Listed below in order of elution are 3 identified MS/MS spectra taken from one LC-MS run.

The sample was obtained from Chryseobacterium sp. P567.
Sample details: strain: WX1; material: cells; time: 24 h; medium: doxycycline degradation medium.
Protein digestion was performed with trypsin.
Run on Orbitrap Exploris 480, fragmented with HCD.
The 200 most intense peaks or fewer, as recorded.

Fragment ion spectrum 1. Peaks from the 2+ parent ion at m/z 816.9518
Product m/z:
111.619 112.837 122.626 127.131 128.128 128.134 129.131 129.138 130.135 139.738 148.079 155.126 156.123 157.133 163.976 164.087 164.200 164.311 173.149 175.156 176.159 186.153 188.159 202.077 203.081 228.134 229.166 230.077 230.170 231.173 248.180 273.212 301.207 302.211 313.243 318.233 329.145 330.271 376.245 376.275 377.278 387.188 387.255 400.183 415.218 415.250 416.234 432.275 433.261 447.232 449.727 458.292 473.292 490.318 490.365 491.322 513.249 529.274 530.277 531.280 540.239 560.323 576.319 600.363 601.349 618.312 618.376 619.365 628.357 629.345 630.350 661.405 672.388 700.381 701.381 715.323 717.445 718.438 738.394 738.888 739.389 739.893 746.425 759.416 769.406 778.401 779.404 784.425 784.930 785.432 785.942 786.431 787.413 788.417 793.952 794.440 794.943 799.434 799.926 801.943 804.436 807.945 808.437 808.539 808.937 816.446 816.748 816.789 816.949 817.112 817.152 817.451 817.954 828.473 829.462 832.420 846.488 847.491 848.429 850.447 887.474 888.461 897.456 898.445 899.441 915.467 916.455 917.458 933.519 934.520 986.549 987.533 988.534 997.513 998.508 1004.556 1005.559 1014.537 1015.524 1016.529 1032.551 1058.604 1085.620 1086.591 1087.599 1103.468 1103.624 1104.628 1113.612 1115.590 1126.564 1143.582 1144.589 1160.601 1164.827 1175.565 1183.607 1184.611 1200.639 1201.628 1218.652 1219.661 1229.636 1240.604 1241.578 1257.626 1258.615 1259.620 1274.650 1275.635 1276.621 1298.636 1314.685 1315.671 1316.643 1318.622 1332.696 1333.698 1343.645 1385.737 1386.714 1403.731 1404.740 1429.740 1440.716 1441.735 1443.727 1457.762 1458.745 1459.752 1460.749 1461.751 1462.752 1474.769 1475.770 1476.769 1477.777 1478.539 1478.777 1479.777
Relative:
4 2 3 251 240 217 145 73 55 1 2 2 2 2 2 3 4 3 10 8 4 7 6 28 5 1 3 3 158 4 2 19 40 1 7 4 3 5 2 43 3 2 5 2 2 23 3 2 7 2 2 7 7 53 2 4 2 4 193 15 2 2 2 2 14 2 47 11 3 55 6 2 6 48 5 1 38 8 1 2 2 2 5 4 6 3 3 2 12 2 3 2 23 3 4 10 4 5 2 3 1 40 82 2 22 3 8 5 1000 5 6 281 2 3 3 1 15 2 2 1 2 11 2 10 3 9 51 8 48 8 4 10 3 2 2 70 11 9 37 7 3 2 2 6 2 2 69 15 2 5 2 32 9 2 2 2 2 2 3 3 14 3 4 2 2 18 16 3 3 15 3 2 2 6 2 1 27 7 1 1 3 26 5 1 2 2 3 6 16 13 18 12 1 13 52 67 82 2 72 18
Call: (tmt)-ANDVASQ(deam)VQNK(tmt), probability 0.90; alternatively (tmt)-ANDVASQVQ(deam)NK(tmt), probability 0.05
Localization is not certain.
Elemental formula: C63[13C]8H119N17[15N]2O24
Precursor mass error: +0.4 ppm
Matched intensity: 83%
Cleavages seen: 10 of 10
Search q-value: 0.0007
What each peak is for the first candidate:
m/z 376.275: y1
m/z 490.318: y2
m/z 618.376: y3
m/z 717.445: y4
m/z 846.488: y5
m/z 933.519: y6
m/z 1004.556: y7
m/z 1103.624: y8
m/z 1218.652: y9
m/z 1332.696: y10
m/z 301.207: b1
m/z 415.250: b2
m/z 530.277: b3
m/z 629.345: b4
m/z 700.381: b5
m/z 787.413: b6
m/z 916.455: b7
m/z 1015.524: b8
m/z 1143.582: b9
m/z 1257.626: b10
m/z 473.292: y2-NH3
m/z 600.363: y3-H2O
m/z 601.349: y3-NH3
m/z 829.462: y5-NH3
m/z 986.549: y7-H2O
m/z 987.533: y7-NH3
m/z 1085.620: y8-H2O
m/z 1086.591: y8-NH3
m/z 1200.639: y9-H2O
m/z 1201.628: y9-NH3
m/z 1314.685: y10-H2O
m/z 1315.671: y10-NH3
m/z 513.249: b3-NH3
m/z 769.406: b6-H2O
m/z 898.445: b7-H2O
m/z 997.513: b8-H2O
m/z 1126.564: b9-NH3
m/z 1240.604: b10-NH3
m/z 273.212: a1
m/z 387.255: a2
m/z 672.388: a5
m/z 759.416: a6
m/z 888.461: a7
m/z 1115.590: a9
m/z 1229.636: a10
m/z 807.945: p-H2O++
m/z 808.437: p-NH3++
m/z 816.949: p++
m/z 228.134: internal VQ
m/z 230.077: internal ND
m/z 329.145: internal NDV
m/z 387.188: internal VASQ(deam)
m/z 400.183: internal NDVA
m/z 230.170: whole tag
m/z 127.131: tag reporter
m/z 128.128: tag reporter
m/z 128.134: tag reporter
m/z 129.131: tag reporter
m/z 129.138: tag reporter
m/z 130.135: tag reporter
m/z 231.173: whole tag M+1
m/z 302.211: b1 M+1
m/z 377.278: y1 M+1
m/z 491.322: y2 M+1
m/z 531.280: b3 M+1
m/z 630.350: b4 M+1
m/z 701.381: b5 M+1
m/z 788.417: b6 M+1
m/z 808.937: p-NH3++ M+1
m/z 817.451: p++ M+1
m/z 817.954: p++ M+2
m/z 847.491: y5 M+1
m/z 899.441: b7-H2O M+1
m/z 917.458: b7 M+1
m/z 934.520: y6 M+1
m/z 988.534: y7-NH3 M+1
m/z 998.508: b8-H2O M+1
m/z 1005.559: y7 M+1
m/z 1016.529: b8 M+1
m/z 1087.599: y8-NH3 M+1
m/z 1104.628: y8 M+1
m/z 1144.589: b9 M+1
m/z 1219.661: y9 M+1
m/z 1333.698: y10 M+1

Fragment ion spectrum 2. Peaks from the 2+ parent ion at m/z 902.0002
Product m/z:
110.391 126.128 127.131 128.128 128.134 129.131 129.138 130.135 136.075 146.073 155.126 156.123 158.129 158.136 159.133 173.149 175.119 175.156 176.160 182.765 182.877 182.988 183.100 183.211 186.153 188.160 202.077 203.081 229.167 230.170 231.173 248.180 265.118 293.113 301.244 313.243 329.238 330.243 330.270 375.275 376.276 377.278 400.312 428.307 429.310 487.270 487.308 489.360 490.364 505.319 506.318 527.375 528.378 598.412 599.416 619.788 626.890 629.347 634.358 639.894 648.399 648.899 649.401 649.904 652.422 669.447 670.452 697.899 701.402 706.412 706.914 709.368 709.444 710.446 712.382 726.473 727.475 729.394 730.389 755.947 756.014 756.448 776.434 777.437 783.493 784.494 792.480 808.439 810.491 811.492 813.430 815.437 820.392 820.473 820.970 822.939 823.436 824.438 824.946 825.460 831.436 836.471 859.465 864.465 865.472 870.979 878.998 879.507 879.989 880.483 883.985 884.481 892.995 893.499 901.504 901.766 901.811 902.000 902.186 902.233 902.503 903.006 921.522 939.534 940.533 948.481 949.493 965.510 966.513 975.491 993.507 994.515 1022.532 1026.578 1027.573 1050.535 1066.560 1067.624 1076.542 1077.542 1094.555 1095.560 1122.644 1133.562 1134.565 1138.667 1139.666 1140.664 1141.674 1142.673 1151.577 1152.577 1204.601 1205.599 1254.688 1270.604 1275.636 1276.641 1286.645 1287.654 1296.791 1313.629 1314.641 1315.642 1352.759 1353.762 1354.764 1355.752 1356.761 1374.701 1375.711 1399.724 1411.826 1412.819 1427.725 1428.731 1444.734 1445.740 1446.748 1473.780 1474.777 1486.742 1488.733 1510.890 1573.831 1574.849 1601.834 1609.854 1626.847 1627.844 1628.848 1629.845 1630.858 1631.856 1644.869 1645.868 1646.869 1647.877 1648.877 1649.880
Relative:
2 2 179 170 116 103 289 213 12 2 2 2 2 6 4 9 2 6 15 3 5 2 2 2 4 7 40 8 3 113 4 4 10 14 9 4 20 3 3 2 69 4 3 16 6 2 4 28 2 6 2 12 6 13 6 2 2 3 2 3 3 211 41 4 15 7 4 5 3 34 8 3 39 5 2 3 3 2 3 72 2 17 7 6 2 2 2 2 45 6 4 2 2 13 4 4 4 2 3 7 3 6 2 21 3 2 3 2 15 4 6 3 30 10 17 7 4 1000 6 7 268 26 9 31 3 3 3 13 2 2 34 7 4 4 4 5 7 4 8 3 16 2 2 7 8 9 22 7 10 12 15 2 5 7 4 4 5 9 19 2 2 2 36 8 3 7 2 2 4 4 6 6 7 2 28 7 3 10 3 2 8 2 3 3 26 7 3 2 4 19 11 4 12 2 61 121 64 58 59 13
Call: YEVDK(tmt)ETGYLK(tmt), probability 0.99
Elemental formula: C77[13C]8H133N15[15N]2O25
Precursor mass error: -0.5 ppm
Matched intensity: 77%
Cleavages seen: 10 of 10
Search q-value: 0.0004
What each peak is:
m/z 376.276: y1
m/z 489.360: y2
m/z 652.422: y3
m/z 709.444: y4
m/z 810.491: y5
m/z 939.534: y6
m/z 1296.791: y7
m/z 648.899: y7++
m/z 1411.826: y8
m/z 706.412: y8++
m/z 1510.890: y9
m/z 755.947: y9++
m/z 820.473: y10++
m/z 293.113: b2
m/z 864.465: b5
m/z 993.507: b6
m/z 1094.555: b7
m/z 1151.577: b8
m/z 1314.641: b9
m/z 1427.725: b10
m/z 792.480: y5-H2O
m/z 921.522: y6-H2O
m/z 639.894: y7-H2O++
m/z 697.899: y8-NH3++
m/z 975.491: b6-H2O
m/z 1076.542: b7-H2O
m/z 1133.562: b8-H2O
m/z 265.118: a2
m/z 836.471: a5
m/z 965.510: a6
m/z 1066.560: a7
m/z 1286.645: a9
m/z 1399.724: a10
m/z 892.995: p-H2O++
m/z 902.000: p++
m/z 487.308: internal K(tmt)E
m/z 701.402: internal EVDK(tmt)
m/z 136.075: Y immonium
m/z 230.170: whole tag
m/z 126.128: tag reporter
m/z 127.131: tag reporter
m/z 128.128: tag reporter
m/z 128.134: tag reporter
m/z 129.131: tag reporter
m/z 129.138: tag reporter
m/z 130.135: tag reporter
m/z 231.173: whole tag M+1
m/z 377.278: y1 M+1
m/z 490.364: y2 M+1
m/z 649.401: y7++ M+1
m/z 649.904: y7++ M+2
m/z 706.914: y8++ M+1
m/z 710.446: y4 M+1
m/z 756.448: y9++ M+1
m/z 811.492: y5 M+1
m/z 820.970: y10++ M+1
m/z 865.472: b5 M+1
m/z 893.499: p-H2O++ M+1
m/z 902.503: p++ M+1
m/z 903.006: p++ M+2
m/z 940.533: y6 M+1
m/z 966.513: a6 M+1
m/z 994.515: b6 M+1
m/z 1077.542: b7-H2O M+1
m/z 1095.560: b7 M+1
m/z 1134.565: b8-H2O M+1
m/z 1152.577: b8 M+1
m/z 1287.654: a9 M+1
m/z 1315.642: b9 M+1
m/z 1412.819: y8 M+1
m/z 1428.731: b10 M+1

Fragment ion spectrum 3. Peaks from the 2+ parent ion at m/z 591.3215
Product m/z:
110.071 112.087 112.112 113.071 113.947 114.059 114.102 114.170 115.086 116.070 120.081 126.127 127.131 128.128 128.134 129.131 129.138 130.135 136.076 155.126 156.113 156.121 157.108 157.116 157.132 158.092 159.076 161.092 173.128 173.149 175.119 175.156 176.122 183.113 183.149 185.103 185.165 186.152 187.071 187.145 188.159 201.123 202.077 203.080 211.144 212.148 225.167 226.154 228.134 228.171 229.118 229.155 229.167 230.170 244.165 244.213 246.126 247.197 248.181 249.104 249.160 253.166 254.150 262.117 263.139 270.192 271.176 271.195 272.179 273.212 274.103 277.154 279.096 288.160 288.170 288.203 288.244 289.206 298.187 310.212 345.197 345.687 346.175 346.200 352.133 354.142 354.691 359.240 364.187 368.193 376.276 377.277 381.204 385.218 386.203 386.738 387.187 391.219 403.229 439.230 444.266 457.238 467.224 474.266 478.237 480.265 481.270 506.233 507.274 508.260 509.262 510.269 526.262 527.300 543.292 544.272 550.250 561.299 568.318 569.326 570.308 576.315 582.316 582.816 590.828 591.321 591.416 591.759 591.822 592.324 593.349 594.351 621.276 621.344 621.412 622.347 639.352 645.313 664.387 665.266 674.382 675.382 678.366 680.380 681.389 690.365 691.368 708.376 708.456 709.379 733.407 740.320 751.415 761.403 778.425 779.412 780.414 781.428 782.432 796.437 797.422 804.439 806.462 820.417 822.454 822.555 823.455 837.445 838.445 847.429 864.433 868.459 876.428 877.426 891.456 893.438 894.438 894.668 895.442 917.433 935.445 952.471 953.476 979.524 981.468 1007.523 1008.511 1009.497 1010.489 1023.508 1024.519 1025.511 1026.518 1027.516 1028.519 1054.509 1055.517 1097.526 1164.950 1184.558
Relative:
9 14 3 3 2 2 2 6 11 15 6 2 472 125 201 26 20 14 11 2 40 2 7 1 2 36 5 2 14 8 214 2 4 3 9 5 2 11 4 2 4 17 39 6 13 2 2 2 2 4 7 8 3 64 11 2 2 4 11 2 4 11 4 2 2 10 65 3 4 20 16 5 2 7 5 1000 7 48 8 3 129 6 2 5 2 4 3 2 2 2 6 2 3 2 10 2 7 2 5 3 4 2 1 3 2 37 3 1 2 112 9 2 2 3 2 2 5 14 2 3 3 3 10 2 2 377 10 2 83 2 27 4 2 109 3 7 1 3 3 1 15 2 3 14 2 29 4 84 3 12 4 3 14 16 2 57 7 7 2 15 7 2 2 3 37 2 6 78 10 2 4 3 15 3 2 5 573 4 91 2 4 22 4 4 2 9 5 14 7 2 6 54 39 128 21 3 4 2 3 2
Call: (tmt)-DYLSADIR, probability 0.99
Elemental formula: C49[13C]4H85N12[15N]O17
Precursor mass error: -0.5 ppm
Matched intensity: 84%
Cleavages seen: 7 of 7
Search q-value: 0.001
What each peak is:
m/z 175.119: y1
m/z 288.203: y2
m/z 403.229: y3
m/z 474.266: y4
m/z 561.299: y5
m/z 674.382: y6
m/z 837.445: y7
m/z 345.197: b1
m/z 508.260: b2
m/z 621.344: b3
m/z 708.376: b4
m/z 779.412: b5
m/z 894.438: b6
m/z 1007.523: b7
m/z 157.108: y1-H2O
m/z 158.092: y1-NH3
m/z 270.192: y2-H2O
m/z 271.176: y2-NH3
m/z 385.218: y3-H2O
m/z 386.203: y3-NH3
m/z 457.238: y4-NH3
m/z 543.292: y5-H2O
m/z 544.272: y5-NH3
m/z 820.417: y7-NH3
m/z 690.365: b4-H2O
m/z 761.403: b5-H2O
m/z 876.428: b6-H2O
m/z 480.265: a2
m/z 593.349: a3
m/z 680.380: a4
m/z 751.415: a5
m/z 979.524: a7
m/z 582.316: p-H2O++
m/z 591.321: p++
m/z 159.076: internal SA
m/z 173.128: internal LS-CO
m/z 183.113: internal LS-H2O
m/z 187.071: internal AD
m/z 201.123: internal LS
m/z 229.118: internal DI
m/z 249.160: internal YL-CO
m/z 274.103: internal SAD
m/z 277.154: internal YL
m/z 346.175: internal YLS-H2O
m/z 364.187: internal YLS
m/z 387.187: internal LSAD
m/z 112.087: R-NH3 immonium
m/z 136.076: Y immonium
m/z 230.170: whole tag
m/z 126.127: tag reporter
m/z 127.131: tag reporter
m/z 128.128: tag reporter
m/z 128.134: tag reporter
m/z 129.131: tag reporter
m/z 129.138: tag reporter
m/z 130.135: tag reporter
m/z 176.122: y1 M+1
m/z 271.195: y2-H2O M+1
m/z 272.179: y2-NH3 M+1
m/z 289.206: y2 M+1
m/z 346.200: b1 M+1
m/z 481.270: a2 M+1
m/z 509.262: b2 M+1
m/z 510.269: b2 M+2
m/z 582.816: p-H2O++ M+1
m/z 591.822: p++ M+1
m/z 592.324: p++ M+2
m/z 594.351: a3 M+1
m/z 622.347: b3 M+1
m/z 675.382: y6 M+1
m/z 681.389: a4 M+1
m/z 691.368: b4-H2O M+1
m/z 709.379: b4 M+1
m/z 780.414: b5 M+1
m/z 838.445: y7 M+1
m/z 877.426: b6-H2O M+1
m/z 895.442: b6 M+1